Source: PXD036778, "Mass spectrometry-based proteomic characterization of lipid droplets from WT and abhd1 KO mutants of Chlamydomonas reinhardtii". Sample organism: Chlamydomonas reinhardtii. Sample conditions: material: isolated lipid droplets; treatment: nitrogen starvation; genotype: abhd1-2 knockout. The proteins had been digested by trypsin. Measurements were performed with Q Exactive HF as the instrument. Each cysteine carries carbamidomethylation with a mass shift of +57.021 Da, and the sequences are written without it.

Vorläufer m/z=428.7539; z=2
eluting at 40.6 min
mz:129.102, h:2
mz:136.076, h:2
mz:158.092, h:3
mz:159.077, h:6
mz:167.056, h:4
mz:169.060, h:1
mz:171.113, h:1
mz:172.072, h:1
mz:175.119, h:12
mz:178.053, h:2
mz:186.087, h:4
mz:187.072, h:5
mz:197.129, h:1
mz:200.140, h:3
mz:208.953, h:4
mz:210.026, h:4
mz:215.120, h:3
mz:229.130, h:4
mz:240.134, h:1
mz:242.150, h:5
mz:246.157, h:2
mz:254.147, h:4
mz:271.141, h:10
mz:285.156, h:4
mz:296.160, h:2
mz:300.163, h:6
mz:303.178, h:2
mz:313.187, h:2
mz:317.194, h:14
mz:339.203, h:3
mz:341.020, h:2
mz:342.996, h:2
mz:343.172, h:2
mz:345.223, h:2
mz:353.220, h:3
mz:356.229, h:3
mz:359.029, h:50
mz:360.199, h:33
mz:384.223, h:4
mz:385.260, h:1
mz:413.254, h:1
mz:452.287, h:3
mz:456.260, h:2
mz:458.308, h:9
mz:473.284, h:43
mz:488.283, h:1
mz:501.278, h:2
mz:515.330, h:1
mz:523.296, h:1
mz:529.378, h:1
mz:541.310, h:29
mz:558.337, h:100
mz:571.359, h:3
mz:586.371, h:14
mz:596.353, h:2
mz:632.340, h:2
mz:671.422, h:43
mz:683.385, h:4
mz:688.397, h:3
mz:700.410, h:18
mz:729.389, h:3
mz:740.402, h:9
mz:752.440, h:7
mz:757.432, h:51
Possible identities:
- VGNLLGAGR [98%]
Chemical formula: C36H65N13O11
Monoisotopic mass: 855.4926 Da
Mass error: +0.7 ppm
Explained intensity: 39%
From protein: Protein DETOXIFICATION (CHLRE_14g610750v5, A0A2K3CX79)
Species: Chlamydomonas reinhardtii
Order not fixed by the main ion series: A7-G8
Ion assignments:
mz:129.102, h:2, label:a_2
mz:136.076, h:2, label:?
mz:158.092, h:3, label:y_1-NH3
mz:159.077, h:6, label:?
mz:167.056, h:4, label:?
mz:169.060, h:1, label:?
mz:171.113, h:1, label:?
mz:172.072, h:1, label:?
mz:175.119, h:12, label:y_1
mz:178.053, h:2, label:?
mz:186.087, h:4, label:internal GAG
mz:187.072, h:5, label:?
mz:197.129, h:1, label:?
mz:200.140, h:3, label:?
mz:208.953, h:4, label:?
mz:210.026, h:4, label:?
mz:215.120, h:3, label:?
mz:229.130, h:4, label:?
mz:240.134, h:1, label:?
mz:242.150, h:5, label:internal LGA
mz:246.157, h:2, label:?
mz:254.147, h:4, label:?
mz:271.141, h:10, label:b_3
mz:285.156, h:4, label:internal GNL
mz:296.160, h:2, label:?
mz:300.163, h:6, label:?
mz:303.178, h:2, label:y_3
mz:313.187, h:2, label:?
mz:317.194, h:14, label:?
mz:339.203, h:3, label:?
mz:341.020, h:2, label:?
mz:342.996, h:2, label:?
mz:343.172, h:2, label:y_4-NH3
mz:345.223, h:2, label:?
mz:353.220, h:3, label:?
mz:356.229, h:3, label:a_4
mz:359.029, h:50, label:?
mz:360.199, h:33, label:y_4
mz:384.223, h:4, label:b_4
mz:385.260, h:1, label:?
mz:413.254, h:1, label:?
mz:452.287, h:3, label:?
mz:456.260, h:2, label:y_5-NH3
mz:458.308, h:9, label:?
mz:473.284, h:43, label:y_5
mz:488.283, h:1, label:?
mz:501.278, h:2, label:?
mz:515.330, h:1, label:?
mz:523.296, h:1, label:?
mz:529.378, h:1, label:?
mz:541.310, h:29, label:?
mz:558.337, h:100, label:?
mz:571.359, h:3, label:?
mz:586.371, h:14, label:y_6
mz:596.353, h:2, label:?
mz:632.340, h:2, label:?
mz:671.422, h:43, label:?
mz:683.385, h:4, label:y_7-NH3
mz:688.397, h:3, label:?
mz:700.410, h:18, label:y_7
mz:729.389, h:3, label:?
mz:740.402, h:9, label:y_8-NH3
mz:752.440, h:7, label:?
mz:757.432, h:51, label:y_8